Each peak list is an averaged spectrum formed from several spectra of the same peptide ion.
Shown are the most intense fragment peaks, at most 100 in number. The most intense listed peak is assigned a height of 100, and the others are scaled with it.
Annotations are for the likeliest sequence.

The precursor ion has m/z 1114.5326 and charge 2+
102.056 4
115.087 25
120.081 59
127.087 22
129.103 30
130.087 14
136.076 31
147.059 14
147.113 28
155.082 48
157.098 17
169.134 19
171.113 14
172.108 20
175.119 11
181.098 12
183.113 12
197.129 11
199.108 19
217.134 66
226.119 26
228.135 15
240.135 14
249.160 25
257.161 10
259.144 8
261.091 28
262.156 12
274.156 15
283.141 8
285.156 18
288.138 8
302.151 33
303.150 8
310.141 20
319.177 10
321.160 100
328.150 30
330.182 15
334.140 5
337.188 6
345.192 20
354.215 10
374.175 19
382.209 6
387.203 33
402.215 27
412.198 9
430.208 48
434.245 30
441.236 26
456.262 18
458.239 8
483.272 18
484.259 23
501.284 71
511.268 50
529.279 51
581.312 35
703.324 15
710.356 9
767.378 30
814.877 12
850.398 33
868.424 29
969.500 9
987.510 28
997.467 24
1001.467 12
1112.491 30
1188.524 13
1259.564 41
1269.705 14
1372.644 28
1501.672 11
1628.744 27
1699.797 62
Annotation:
- y2, 321.16
- a6, 501.28
- y14, 1699.80
- imm F, 120.08
- b6, 529.28
- b6-H2O, 511.27
- int. GP, 155.08
- y10, 1259.56
- y4, 581.31
- y14^2+, 850.40
- int. GPF, 302.15
- int. PTE, 328.15
- y3, 434.25
- y6, 767.38
- y9, 1112.49
- a2, 129.10
- y7, 868.42
- y11, 1372.64
- y1, 147.11
- int. AGP, 226.12
- int. PTEL, 441.24
- y8, 997.47
- int. GP-CO, 127.09
- int. PTE-H2O, 310.14
- int. PT, 199.11
- b4, 285.16
- b2, 157.10
- int. PTELFD, 703.32
- b3, 228.14
- y1-NH3, 130.09
- int. PT-CO, 171.11
- int. PT-H2O, 181.10
- a5, 354.22
- a4, 257.16
- y5, 710.36
- b10, 969.50
- int. GAGP, 283.14
- y2-H2O, 303.15
- int. LC(pam), 288.14
- b5, 382.21
- int. GEF, 334.14
- imm E, 102.06
Interpretation: VGAGPFPTELFDETGEFLC(pam)K
Match confidence: firm
Formula: C102H150N22O32S
Monoisotopic mass: 2227.0507 Da
From protein: Adenylosuccinate synthetase (purA, P0A7D4)
Location: 274-293
Organism: Escherichia coli
Residues the ladder does not order: V1-G2, P7-E9

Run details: The sample was sourced from Escherichia coli. Acquired with HCD fragmentation.